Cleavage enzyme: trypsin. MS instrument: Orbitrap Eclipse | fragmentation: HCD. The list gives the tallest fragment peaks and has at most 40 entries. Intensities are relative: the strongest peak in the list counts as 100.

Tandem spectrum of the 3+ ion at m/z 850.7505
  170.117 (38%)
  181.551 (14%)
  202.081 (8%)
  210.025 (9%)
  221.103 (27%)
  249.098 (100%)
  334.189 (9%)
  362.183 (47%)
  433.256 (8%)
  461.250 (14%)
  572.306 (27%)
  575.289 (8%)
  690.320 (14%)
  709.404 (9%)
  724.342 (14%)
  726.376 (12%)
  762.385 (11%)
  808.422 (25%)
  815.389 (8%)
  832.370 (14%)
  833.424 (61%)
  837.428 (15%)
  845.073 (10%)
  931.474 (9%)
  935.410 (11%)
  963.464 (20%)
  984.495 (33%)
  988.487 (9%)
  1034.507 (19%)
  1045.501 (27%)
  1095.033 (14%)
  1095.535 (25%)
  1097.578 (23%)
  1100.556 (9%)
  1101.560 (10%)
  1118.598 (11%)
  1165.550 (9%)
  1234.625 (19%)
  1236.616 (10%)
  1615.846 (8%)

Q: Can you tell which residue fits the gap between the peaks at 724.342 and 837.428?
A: Gap 113.086: leucine or isoleucine (L/I), residue mass 113.084.

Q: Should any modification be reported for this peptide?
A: Yes, the peptide has cyclisation to pyroglutamate on the N-terminus.

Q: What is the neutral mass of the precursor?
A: Result 2549.230 Da; calc: (m/z − 1.00728) × 3.

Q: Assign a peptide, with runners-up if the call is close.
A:
* [Gln->pyro-Glu]-QHIVNDMNPGNLHLFINAYNSR: 0.99

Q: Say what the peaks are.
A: 202.081 -> internal-NS, 221.103 -> a2, 249.098 -> b2, 334.189 -> a3, 362.183 -> b3, 433.256 -> a4, 461.250 -> b4, 575.289 -> b5, 690.320 -> b6, 724.342 -> y6, 808.422 -> y14 2+, 837.428 -> y7, 845.073 -> parent-NH3 3+, 935.410 -> b8, 984.495 -> y8, 988.487 -> y17 2+, 1045.501 -> y18 2+, 1095.033 -> y19 2+, 1095.535 -> y19 2+ iso1, 1097.578 -> y9, 1234.625 -> y10, 1615.846 -> y14

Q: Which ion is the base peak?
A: The signal at m/z 249.098 is annotated b2: the first 2 residues (QH), charge 1+.